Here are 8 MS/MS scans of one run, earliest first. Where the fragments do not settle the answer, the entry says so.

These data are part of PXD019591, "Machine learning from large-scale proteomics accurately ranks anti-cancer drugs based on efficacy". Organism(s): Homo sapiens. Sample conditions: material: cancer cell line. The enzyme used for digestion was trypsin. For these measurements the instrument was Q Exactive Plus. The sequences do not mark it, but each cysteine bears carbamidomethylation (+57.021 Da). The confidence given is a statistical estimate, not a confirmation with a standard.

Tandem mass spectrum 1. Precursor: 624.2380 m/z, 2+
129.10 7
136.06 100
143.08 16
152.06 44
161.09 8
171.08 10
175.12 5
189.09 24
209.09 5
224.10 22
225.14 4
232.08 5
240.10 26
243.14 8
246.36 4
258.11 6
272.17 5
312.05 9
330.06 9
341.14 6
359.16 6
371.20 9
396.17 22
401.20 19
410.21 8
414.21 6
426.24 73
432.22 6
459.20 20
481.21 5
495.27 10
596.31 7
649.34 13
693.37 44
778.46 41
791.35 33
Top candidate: STST(ph)PTS(ph)PGPR (uncertain, 60%); else STS(ph)TPTS(ph)PGPR (outside chance, 35%)
Species: Homo sapiens
Labelled peaks for the first candidate:
a2 161.09
b2-H2O 171.08
y1 175.12
b2 189.09
b3-H2O 258.11
y2 272.17
b4-H3PO4 359.16
y7++ 396.17
y4 426.24
y9-H3PO4++ 481.21
y5-H3PO4 495.27
y6-H3PO4 596.31
y7-H3PO4 693.37
y7 791.35

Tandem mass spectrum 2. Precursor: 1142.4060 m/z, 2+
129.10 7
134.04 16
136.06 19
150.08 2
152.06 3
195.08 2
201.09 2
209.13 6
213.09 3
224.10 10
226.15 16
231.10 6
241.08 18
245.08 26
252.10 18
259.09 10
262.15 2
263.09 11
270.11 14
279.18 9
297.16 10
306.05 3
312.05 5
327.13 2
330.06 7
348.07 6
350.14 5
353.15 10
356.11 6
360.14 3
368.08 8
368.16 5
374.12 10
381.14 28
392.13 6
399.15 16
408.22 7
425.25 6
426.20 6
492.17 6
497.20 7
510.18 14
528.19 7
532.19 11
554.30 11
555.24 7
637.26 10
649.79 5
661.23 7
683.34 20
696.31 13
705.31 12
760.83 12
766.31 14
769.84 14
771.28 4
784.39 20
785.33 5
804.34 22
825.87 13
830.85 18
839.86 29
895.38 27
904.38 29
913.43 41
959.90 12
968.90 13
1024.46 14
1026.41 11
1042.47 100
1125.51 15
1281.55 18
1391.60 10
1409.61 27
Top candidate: KPAQEETEETS(ph)SQES(ph)AEED (outside chance, 25%); else KPAQEETEET(ph)SSQES(ph)AEED (outside chance, 20%); else KPAQEETEETSS(ph)QES(ph)AEED (outside chance, 15%); else KPAQEETEET(ph)SS(ph)QESAEED (outside chance, 10%); else other (outside chance, 30%)
Labelled peaks for the first candidate:
y1 134.04
b2-NH3 209.13
b2 226.15
y2-H2O 245.08
y2 263.09
b3-H2O 279.18
int(PAQ) 297.16
int(EET) 360.14
int(ES(ph)A) 368.08
y3-H2O 374.12
y3 392.13
b4-NH3 408.22
b4 425.25
int(PAQE) 426.20
y5-H3PO4 532.19
b5 554.30
int(PAQEE) 555.24
y6-H3PO4 661.23
b6 683.34
b7 784.39
b8 913.43
b9-H2O 1024.46
b9 1042.47
b10-H2O 1125.51

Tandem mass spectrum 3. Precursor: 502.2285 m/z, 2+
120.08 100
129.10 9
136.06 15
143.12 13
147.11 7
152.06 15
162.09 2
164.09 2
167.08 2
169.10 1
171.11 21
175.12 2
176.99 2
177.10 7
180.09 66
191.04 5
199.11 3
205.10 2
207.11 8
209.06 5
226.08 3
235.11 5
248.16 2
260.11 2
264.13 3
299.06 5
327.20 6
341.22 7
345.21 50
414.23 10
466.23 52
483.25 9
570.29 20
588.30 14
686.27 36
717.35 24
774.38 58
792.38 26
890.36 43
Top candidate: LGFSSS(ph)PTK (probable, 85%); else LGFS(ph)SSPTK (outside chance, 5%)
Species: Homo sapiens
Labelled peaks for the first candidate:
F immonium 120.08
y1-H2O 129.10
a2 143.12
y1 147.11
b2 171.11
int(GF-CO) 177.10
int(PT) 199.11
int(GF) 205.10
int(FS-CO) 207.11
int(FS) 235.11
y2 248.16
y3-H2O 327.20
y3 345.21
y4-H3PO4 414.23
y6-H3PO4 588.30
y6 686.27
y8-H3PO4 792.38
y8 890.36

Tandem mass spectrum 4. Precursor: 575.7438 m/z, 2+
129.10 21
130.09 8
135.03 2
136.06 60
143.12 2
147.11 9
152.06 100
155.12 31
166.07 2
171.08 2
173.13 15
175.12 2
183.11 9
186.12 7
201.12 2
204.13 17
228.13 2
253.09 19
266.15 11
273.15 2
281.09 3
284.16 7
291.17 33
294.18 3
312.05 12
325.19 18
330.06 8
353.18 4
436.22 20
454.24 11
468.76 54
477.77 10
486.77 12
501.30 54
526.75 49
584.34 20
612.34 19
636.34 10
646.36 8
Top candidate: S(ph)ITST(ph)PLSGK (favoured, 80%); else S(ph)ITS(ph)TPLSGK (outside chance, 10%); else SIT(ph)ST(ph)PLSGK (outside chance, 5%)
Species: Homo sapiens
Labelled peaks for the first candidate:
y1-H2O 129.10
y1-NH3 130.09
y1 147.11
b2-H3PO4 183.11
y2-H2O 186.12
y2 204.13
a2 253.09
y3-H2O 273.15
b2 281.09
b3-H3PO4 284.16
y3 291.17
y5 501.30
precursor-H3PO4++ 526.75
y6-H3PO4 584.34

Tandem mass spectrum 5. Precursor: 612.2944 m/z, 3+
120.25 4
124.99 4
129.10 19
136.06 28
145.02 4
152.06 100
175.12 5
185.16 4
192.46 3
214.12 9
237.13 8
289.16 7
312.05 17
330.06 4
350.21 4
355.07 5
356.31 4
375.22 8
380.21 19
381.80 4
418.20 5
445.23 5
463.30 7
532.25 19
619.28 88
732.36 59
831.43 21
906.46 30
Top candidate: HVILSGS(ph)TEVISNEGGR (uncertain, 45%); else HVILS(ph)GSTEVISNEGGR (uncertain, 40%); else HVILSGST(ph)EVISNEGGR (outside chance, 15%)
Species: Homo sapiens
Labelled peaks for the first candidate:
y1 175.12
b2 237.13
y3 289.16
b3 350.21
y4 418.20
b4 463.30
y5 532.25
y6 619.28
y7 732.36
y8 831.43
b9-H3PO4 906.46

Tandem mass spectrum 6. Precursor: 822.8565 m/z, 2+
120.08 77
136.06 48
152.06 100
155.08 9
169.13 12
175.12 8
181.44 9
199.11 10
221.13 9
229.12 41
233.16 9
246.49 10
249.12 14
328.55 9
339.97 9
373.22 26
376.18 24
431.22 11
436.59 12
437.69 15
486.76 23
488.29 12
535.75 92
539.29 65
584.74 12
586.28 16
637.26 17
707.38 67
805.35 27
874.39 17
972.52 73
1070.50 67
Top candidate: IDFTPVS(ph)PAPS(ph)PTR (secure, 98%)
Species: Homo sapiens
Labelled peaks:
F immonium 120.08
y1 175.12
int(TP) 199.11
int(FT-CO) 221.13
b2 229.12
int(FT) 249.12
y3 373.22
b3 376.18
y8-H3PO4++ 437.69
y10-H3PO4++ 535.75
y5-H3PO4 539.29
y10++ 584.74
y11-H3PO4++ 586.28
y5 637.26
y7-H3PO4 707.38
y7 805.35
y8-H3PO4 874.39
y10-H3PO4 1070.50

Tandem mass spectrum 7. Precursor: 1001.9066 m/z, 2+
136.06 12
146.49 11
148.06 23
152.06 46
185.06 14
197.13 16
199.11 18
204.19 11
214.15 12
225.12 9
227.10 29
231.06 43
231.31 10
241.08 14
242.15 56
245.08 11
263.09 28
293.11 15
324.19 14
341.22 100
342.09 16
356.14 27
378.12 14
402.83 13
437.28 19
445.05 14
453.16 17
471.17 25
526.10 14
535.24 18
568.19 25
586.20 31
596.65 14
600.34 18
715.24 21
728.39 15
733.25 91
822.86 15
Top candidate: QLVIYEEIS(ph)DPEEDDE (probable, 90%)
Labelled peaks:
y1 148.06
int(PE-CO) 199.11
a2 214.15
b2-NH3 225.12
int(PE) 227.10
int(DD) 231.06
b2 242.15
y2-H2O 245.08
y2 263.09
int(YE) 293.11
b3-NH3 324.19
b3 341.22
int(PEE) 356.14
y3 378.12
b4-NH3 437.28
int(DPEE) 471.17
int(IYEE) 535.24
int(PEEDD) 586.20
b5-NH3 600.34
y6-H2O 715.24
b6-H2O 728.39
y6 733.25

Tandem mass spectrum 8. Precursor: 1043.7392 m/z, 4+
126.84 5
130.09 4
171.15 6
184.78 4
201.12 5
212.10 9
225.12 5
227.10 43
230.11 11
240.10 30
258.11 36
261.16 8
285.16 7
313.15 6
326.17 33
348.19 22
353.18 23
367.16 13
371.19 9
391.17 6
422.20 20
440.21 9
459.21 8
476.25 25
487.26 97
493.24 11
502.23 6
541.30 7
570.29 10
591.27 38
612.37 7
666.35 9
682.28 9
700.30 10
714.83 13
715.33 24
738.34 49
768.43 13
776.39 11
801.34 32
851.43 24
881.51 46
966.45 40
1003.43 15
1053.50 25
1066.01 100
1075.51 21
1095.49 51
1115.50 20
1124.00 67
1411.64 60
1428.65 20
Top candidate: EQLSAQELM(ox)ESGLQIQKS(ph)PEPEVLSTQEDLFDQSNK (uncertain, 60%); else EQLSAQELM(ox)ES(ph)GLQIQKSPEPEVLSTQEDLFDQSNK (outside chance, 20%); else EQLS(ph)AQELM(ox)ESGLQIQKSPEPEVLSTQEDLFDQSNK (outside chance, 10%)
Species: Homo sapiens
Labelled peaks for the first candidate:
y1-NH3 130.09
a2 230.11
b2-H2O 240.10
b2 258.11
y2 261.16
int(PEV) 326.17
y3 348.19
b3-H2O 353.18
b3 371.19
b4-H2O 440.21
y4-NH3 459.21
y4 476.25
y5 591.27
y6 738.34
y7 851.43
y8 966.45
y9 1095.49
y12 1411.64